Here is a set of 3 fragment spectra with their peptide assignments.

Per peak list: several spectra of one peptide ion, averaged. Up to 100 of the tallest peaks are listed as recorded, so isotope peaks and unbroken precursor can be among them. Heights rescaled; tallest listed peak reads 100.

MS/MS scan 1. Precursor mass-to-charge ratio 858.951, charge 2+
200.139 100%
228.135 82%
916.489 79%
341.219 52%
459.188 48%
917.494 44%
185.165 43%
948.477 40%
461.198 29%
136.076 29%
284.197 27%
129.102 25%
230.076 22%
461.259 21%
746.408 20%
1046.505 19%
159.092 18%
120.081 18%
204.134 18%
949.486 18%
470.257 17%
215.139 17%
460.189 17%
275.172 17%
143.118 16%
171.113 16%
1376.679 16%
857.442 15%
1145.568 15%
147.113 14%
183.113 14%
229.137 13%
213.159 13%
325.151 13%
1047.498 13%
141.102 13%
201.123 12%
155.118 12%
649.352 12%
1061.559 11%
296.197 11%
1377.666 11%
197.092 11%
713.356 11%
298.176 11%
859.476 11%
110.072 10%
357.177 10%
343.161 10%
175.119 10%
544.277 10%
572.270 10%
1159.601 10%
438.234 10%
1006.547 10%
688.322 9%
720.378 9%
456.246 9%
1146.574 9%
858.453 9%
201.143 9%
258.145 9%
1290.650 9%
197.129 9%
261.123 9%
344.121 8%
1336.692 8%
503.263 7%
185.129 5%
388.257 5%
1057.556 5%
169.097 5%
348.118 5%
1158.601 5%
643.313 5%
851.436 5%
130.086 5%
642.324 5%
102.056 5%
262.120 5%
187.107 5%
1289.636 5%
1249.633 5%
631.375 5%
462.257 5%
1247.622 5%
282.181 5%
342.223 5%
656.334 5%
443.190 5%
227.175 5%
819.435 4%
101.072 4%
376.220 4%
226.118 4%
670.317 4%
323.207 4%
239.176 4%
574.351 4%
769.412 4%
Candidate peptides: {"NLIEWLP[Dioxidation]GSTIWAGK": "almost certain"}
Assigned peaks: 200.139 (a2) | 228.135 (b2) | 341.219 (b3) | 948.477 (y9) | 129.102 (y1-H2O) | 461.259 (y4) | 159.092 (Imm-W) | 204.134 (y2) | 949.486 (y9 iso1) | 470.257 (b4) | 275.172 (y3) | 1376.679 (y12) | 147.113 (y1) | 229.137 (b2 iso1) | 1061.559 (y10) | 1377.666 (y12 iso1) | 201.143 (a2 iso1) | 258.145 (y3-NH3) | 130.086 (y1-NH3) | 102.056 (Imm-E) | 187.107 (y2-NH3) | 462.257 (y4 iso1) | 1247.622 (y11) | 342.223 (b3 iso1) | 656.334 (b5) | 819.435 (y8) | 323.207 (b3-H2O) | 769.412 (b6)

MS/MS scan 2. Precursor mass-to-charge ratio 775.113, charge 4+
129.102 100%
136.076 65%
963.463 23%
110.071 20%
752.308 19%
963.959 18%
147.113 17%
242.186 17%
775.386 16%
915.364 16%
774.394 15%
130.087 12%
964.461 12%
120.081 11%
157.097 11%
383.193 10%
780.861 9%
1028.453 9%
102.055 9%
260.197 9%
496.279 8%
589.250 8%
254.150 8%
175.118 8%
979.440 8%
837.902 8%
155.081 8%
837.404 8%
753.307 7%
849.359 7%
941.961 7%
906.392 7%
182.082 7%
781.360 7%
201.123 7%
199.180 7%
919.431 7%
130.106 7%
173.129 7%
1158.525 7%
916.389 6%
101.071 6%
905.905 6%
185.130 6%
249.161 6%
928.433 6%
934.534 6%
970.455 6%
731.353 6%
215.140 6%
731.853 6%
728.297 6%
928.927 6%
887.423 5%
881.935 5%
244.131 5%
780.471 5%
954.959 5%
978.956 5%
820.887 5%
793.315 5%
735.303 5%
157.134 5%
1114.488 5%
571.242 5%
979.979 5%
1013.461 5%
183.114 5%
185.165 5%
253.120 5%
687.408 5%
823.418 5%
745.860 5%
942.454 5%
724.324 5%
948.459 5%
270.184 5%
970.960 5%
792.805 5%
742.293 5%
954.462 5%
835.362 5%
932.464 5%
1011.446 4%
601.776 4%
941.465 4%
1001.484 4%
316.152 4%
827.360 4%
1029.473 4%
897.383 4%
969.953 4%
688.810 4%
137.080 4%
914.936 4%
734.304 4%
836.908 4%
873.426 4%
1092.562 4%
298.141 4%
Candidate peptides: {"KDDTEYYLLTSEHVSVSEFEGQEILK plus a potassium ion in place of a proton (+37.956 Da), site not determined": "almost certain"}
Assigned peaks: 129.102 (y1-H2O) | 136.076 (Imm-Y) | 110.071 (Imm-H) | 752.308 (b6) | 147.113 (y1) | 242.186 (y2-H2O) | 915.364 (b7) | 130.087 (y1-NH3) | 120.081 (Imm-F) | 1028.453 (b8) | 102.055 (Imm-E) | 260.197 (y2) | 589.250 (b5) | 753.307 (b6 iso1) | 919.431 (y16-H2O²⁺) | 130.106 (y1-H2O iso1) | 101.071 (Imm-Q) | 928.433 (y16²⁺) | 970.455 (y17-NH3²⁺) | 928.927 (y16²⁺ iso1) | 244.131 (b2) | 978.956 (y17²⁺) | 735.303 (b6-NH3) | 571.242 (b5-H2O) | 687.408 (y6) | 724.324 (a6) | 970.960 (y17-NH3²⁺ iso1) | 932.464 (b16-NH3²⁺) | 1011.446 (b8-NH3) | 1001.484 (y8) | 316.152 (VSE internal) | 1029.473 (b8 iso1) | 897.383 (b7-H2O) | 969.953 (y17-H2O²⁺) | 137.080 (Imm-Y iso1) | 734.304 (b6-H2O) | 298.141 (VSE-H2O internal)

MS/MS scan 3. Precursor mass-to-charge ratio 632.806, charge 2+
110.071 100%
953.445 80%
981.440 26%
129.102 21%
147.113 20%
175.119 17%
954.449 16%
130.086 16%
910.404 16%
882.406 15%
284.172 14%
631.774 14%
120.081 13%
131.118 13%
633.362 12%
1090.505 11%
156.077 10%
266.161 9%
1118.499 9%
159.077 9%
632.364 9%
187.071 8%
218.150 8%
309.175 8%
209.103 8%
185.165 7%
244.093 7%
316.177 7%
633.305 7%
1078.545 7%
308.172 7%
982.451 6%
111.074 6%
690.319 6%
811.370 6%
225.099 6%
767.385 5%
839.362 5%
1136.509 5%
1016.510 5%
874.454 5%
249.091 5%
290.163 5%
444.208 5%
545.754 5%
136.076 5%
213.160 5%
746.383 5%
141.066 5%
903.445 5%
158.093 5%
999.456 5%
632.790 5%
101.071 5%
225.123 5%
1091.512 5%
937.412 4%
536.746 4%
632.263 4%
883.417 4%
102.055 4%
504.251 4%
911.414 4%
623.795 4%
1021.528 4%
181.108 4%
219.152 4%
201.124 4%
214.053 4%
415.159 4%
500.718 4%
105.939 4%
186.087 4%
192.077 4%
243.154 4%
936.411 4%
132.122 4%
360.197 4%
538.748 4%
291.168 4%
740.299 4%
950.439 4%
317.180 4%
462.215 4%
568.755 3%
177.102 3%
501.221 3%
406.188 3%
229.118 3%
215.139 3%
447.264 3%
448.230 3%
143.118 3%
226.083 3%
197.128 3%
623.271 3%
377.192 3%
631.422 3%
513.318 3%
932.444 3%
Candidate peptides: {"GEGFQQAVAAHK with a sodium ion in place of a proton (+21.982 Da); the site is not settled": "highly likely"}
Assigned peaks: 110.071 (Imm-H) | 953.445 (a10) | 981.440 (b10) | 129.102 (y1-H2O) | 147.113 (y1) | 954.449 (a10 iso1) | 130.086 (y1-NH3) | 910.404 (b9) | 882.406 (a9) | 284.172 (y2) | 120.081 (Imm-F) | 1090.505 (a11) | 266.161 (y2-H2O) | 1118.499 (b11) | 982.451 (b10 iso1) | 111.074 (Imm-H iso1) | 811.370 (a8) | 839.362 (b8) | 290.163 (y6-NH3²⁺) | 101.071 (Imm-Q) | 1091.512 (a11 iso1) | 883.417 (a9 iso1) | 911.414 (b9 iso1) | 623.795 (p-H2O²⁺) | 740.299 (b7)

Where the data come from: Sample origin: Escherichia coli. For these spectra the fragmentation method was HCD.